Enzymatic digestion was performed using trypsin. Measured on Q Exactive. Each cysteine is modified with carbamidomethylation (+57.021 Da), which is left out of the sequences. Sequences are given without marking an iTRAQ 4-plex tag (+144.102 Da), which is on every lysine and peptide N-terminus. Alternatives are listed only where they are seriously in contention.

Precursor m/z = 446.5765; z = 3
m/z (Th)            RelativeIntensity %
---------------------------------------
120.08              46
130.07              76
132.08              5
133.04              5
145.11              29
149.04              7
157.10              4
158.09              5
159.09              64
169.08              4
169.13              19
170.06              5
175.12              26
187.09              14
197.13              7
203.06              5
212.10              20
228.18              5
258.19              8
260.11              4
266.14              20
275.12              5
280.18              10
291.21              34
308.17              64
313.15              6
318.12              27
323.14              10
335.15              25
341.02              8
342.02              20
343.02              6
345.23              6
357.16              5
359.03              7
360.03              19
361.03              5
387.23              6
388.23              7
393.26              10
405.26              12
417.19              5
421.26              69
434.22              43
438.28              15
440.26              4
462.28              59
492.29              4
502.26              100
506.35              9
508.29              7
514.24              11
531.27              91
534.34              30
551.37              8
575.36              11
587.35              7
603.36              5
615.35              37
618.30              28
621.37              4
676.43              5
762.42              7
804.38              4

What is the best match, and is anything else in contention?
YIIWSPVCR (0.99)

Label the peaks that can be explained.
133.04 → immonium C(cam)
145.11 → whole tag
158.09 → y1-17
159.09 → immonium W
169.13 → internal-PV-28
175.12 → y1
197.13 → internal-PV
260.11 → internal-VC
266.14 → y4^2
280.18 → a1
308.17 → b1
318.12 → y2-17
335.15 → y2
357.16 → internal-PVC
393.26 → a2
417.19 → y3-17
421.26 → b2
434.22 → y3
506.35 → a3
514.24 → y4-17
531.27 → y4
534.34 → b3
618.30 → y5
804.38 → y6

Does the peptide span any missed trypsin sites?
Missed cleavages: none.

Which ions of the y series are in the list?
y1, y2, y3, y4, y5 and y6.

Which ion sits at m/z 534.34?
m/z 534.34, ion b3, the first 3 residues (YII), charge 1+.